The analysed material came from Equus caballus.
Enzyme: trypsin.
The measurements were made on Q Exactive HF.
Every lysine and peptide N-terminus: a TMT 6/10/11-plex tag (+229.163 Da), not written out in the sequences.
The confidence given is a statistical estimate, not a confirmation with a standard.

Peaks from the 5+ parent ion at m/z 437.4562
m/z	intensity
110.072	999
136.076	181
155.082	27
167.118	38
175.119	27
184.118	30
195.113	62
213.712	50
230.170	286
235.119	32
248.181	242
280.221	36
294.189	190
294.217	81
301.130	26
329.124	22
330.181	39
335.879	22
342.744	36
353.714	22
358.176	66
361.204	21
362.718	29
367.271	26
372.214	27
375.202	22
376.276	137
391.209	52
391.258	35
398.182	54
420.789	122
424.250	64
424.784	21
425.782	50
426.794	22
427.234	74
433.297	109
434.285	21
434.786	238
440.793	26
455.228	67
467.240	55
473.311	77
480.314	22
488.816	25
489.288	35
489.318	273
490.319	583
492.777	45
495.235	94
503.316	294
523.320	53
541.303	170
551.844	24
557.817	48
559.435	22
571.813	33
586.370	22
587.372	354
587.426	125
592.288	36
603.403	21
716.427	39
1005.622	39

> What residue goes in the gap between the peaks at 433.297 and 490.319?
The separation is 57.022, consistent with glycine (G) at residue mass 57.021.

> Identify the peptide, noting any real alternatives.
KPPSHPPPYHPGGK
Probability correct: 99%

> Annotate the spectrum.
{"110.072": "imm(H)", "136.076": "imm(Y)", "155.082": "internal PG", "167.118": "internal PP-CO", "195.113": "internal PP", "230.170": "whole tag", "235.119": "internal HP", "294.189": "y4(2+)", "294.217": "b1(2+)", "301.130": "internal YH", "335.879": "b5(3+)", "342.744": "b2(2+)", "358.176": "internal PPY", "361.204": "y8(3+)", "362.718": "y5(2+)", "376.276": "y1", "398.182": "internal PYH", "425.782": "b4-H2O(2+)", "433.297": "y2", "434.786": "b4(2+)", "455.228": "internal PPPY", "490.319": "y3", "492.777": "y7(2+)", "495.235": "internal PPYH", "503.316": "b5(2+)", "541.303": "y8(2+)", "551.844": "b6(2+)", "559.435": "a1", "587.372": "y4", "587.426": "b1", "592.288": "internal PPPYH", "1005.622": "b5"}

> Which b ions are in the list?
b1, b2, b4, b5 and b6.